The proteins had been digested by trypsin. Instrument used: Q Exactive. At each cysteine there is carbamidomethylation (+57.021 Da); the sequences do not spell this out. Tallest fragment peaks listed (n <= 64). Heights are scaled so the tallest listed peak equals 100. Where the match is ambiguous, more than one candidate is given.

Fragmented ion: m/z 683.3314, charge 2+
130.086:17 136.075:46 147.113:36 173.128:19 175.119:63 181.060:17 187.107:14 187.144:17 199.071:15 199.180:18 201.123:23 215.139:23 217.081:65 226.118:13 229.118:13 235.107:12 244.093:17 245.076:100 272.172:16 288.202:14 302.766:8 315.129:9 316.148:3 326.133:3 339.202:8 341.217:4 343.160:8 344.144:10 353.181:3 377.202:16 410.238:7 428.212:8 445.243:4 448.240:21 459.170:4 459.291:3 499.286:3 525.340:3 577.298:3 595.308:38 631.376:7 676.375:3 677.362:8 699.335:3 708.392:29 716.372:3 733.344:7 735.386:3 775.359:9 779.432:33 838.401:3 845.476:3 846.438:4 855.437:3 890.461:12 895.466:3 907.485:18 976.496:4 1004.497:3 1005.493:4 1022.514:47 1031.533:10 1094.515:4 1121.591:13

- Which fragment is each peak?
  y1 +K 147.113, y3 +TE 377.202, y4 +A 448.240, y5 +F 595.308, y6 +I 708.392, y7 +A 779.432, y8 +Q 907.485, y9 +D 1022.514, y10 +V 1121.591, b2 +N[+0.9840]E 245.076, b3 +V 344.144, b4 +D 459.170, y1-NH3 130.086, y5-H2O 577.298, y8-NH3 890.461, y8-H2O²⁺ 445.243, y9-H2O 1004.497, y9-NH3 1005.493, b3-H2O 326.133, a2 217.081, a3 316.148, internal EV-CO 201.123, internal EV 229.118, internal DQ 244.093, internal DQA 315.129, internal VDQ 343.160, internal DQAI 428.212

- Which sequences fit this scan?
  - N[+0.9840]EVDQAIFATEK (confident)

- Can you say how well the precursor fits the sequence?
  Theory gives m/z 683.3303; the error is then +1.7 ppm.

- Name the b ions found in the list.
  b2, b3 and b4.

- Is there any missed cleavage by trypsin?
  Missed cleavages: none.

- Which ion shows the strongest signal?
  m/z 245.076 is labelled b2, which refers to the first 2 residues (NE), charge 1+.